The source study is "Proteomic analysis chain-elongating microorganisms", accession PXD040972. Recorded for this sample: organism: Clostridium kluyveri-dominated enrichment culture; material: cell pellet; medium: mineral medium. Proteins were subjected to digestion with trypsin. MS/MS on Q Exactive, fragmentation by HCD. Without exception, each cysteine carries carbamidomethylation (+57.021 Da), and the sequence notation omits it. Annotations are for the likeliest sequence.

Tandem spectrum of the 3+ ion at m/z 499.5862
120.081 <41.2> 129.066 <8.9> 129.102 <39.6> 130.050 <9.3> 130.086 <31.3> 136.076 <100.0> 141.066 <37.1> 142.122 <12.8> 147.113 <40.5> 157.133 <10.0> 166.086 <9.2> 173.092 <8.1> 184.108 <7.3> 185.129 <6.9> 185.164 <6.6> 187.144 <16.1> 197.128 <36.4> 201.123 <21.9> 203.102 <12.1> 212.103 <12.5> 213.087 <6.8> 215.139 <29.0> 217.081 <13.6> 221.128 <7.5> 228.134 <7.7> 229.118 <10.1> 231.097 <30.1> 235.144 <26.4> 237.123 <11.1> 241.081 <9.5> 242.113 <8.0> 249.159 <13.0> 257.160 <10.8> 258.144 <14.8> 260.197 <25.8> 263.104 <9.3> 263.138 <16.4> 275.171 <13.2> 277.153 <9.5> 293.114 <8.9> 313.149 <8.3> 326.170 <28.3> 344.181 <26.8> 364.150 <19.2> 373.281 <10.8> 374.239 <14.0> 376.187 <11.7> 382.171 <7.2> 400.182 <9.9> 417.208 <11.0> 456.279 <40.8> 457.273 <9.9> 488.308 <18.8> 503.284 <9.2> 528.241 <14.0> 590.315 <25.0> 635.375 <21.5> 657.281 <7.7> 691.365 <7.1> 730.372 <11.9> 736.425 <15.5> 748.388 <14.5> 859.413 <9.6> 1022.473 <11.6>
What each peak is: 147.113 = y1, 275.171 = y2, 374.239 = y3, 503.284 = y4, 590.315 = y5, 691.365 = y6, 748.388 = y7, 215.139 = b2, 344.181 = b3, 457.273 = b4, 129.102 = y1-H2O, 130.086 = y1-NH3, 257.160 = y2-H2O, 258.144 = y2-NH3, 730.372 = y7-H2O, 859.413 = y8-H2O, 1022.473 = y9-H2O, 197.128 = b2-H2O, 326.170 = b3-H2O, 187.144 = a2, 201.123 = Q(+0.98)V-CO internal, 203.102 = TE-CO internal, 213.087 = TE-H2O internal, 217.081 = SQ(+0.98) internal, 228.134 = VQ internal, 229.118 = Q(+0.98)V internal, 231.097 = TE internal, 249.159 = IY-CO internal, 277.153 = IY internal, 293.114 = YE internal, 136.076 = Y immonium
Likeliest peptide: ITEIYEGTSQ(+0.98)VQK (very high)
PTMs: deamidation on Q10
Monoisotopic mass: 1495.7406 Da
Error: -2.6 ppm
Intensity explained: 57%
Bonds covered: 10 of 12
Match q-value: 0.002